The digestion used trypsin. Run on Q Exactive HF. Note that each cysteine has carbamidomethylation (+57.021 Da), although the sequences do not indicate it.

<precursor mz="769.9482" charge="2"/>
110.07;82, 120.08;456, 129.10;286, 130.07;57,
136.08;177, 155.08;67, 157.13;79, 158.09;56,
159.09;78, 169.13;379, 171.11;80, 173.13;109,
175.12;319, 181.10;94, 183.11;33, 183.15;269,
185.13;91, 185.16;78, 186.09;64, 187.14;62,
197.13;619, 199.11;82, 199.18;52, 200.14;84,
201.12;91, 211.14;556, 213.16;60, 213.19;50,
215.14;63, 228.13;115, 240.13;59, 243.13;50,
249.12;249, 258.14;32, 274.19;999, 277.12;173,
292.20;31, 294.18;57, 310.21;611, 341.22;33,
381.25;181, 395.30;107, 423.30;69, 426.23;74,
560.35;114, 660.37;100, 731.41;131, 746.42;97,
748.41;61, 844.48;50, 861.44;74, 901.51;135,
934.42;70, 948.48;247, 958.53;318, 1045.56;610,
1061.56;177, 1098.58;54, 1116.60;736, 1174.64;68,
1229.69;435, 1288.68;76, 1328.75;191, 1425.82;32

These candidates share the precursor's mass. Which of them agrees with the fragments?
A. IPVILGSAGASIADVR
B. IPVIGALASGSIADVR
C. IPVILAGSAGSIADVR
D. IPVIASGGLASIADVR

Option D. The number of matched b and y ions is 11 for A, 10 for B, 10 for C and 15 for D.

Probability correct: 99%
Explained peaks: 157.13 (IA-CO internal), 158.09 (y1-NH3), 169.13 (PV-CO internal), 171.11 (GL internal), 173.13 (SI-CO internal), 175.12 (y1), 183.11 (SI-H2O internal), 183.15 (a2), 185.13 (IA internal), 185.16 (VI-CO internal), 197.13 (PV internal), 201.12 (SI internal), 211.14 (b2), 213.16 (VI internal), 228.13 (GGL internal), 274.19 (y2), 292.20 (b3-H2O), 310.21 (b3), 381.25 (PVIA internal), 395.30 (a4), 423.30 (b4), 660.37 (y6), 731.41 (y7), 844.48 (y8), 901.51 (y9), 958.53 (y10), 1045.56 (y11), 1116.60 (y12), 1229.69 (y13), 1328.75 (y14), 1425.82 (y15)